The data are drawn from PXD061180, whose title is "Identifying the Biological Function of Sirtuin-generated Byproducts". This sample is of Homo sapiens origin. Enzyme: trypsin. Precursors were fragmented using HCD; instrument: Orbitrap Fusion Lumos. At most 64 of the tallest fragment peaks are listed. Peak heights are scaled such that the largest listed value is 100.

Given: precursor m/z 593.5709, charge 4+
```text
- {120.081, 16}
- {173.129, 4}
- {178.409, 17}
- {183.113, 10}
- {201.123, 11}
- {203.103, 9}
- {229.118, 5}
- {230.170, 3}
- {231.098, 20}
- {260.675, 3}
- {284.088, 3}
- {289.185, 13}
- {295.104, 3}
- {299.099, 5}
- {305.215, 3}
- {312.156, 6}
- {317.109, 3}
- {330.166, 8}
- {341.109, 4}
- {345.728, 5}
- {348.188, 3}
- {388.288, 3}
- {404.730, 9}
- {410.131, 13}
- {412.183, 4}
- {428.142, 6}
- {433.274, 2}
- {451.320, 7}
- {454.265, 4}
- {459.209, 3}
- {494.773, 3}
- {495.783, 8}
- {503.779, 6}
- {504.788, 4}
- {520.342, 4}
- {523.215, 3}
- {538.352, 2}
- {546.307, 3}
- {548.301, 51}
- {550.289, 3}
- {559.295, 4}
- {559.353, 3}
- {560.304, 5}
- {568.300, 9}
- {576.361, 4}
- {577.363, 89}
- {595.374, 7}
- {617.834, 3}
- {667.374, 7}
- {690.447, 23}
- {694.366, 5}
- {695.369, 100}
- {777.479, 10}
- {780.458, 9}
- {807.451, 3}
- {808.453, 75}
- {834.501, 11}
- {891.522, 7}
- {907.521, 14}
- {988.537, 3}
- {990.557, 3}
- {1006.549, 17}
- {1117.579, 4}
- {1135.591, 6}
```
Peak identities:
451.320: y1 +K[+304.2071]
538.352: y2 +S
595.374: y3 +G
1006.549: y8
503.779: y8²⁺
1135.591: y9 +E
568.300: y9²⁺
617.834: y10²⁺ +V
433.274: b2 +[+304.2071]-GA
548.301: b3 +D
695.369: b4 +F
808.453: b5 +L
907.521: b6 +V
520.342: y2-H2O
260.675: y2-H2O²⁺
577.363: y3-H2O
289.185: y3-H2O²⁺
690.447: y4-H2O
345.728: y4-H2O²⁺
777.479: y5-H2O
834.501: y6-H2O
891.522: y7-H2O
988.537: y8-H2O
494.773: y8-H2O²⁺
1117.579: y9-H2O
559.295: y9-H2O²⁺
990.557: b7-H2O
667.374: a4
780.458: a5
173.129: internal VT-CO
183.113: internal VT-H2O
201.123: internal VT
203.103: internal TE-CO
229.118: internal EV
231.098: internal TE
284.088: internal EN[-17.0265]G
299.099: internal N[-17.0265]GGS
312.156: internal VTE-H2O
330.166: internal VTE
341.109: internal EN[-17.0265]GG
459.209: internal TEVE
120.081: Imm-F
305.215: intact tag
Call: [+304.2071]-GADFLVTEVEN[-17.0265]GGSLGSK[+304.2071]
Probability: 75%
Observed mass: 2370.254 Da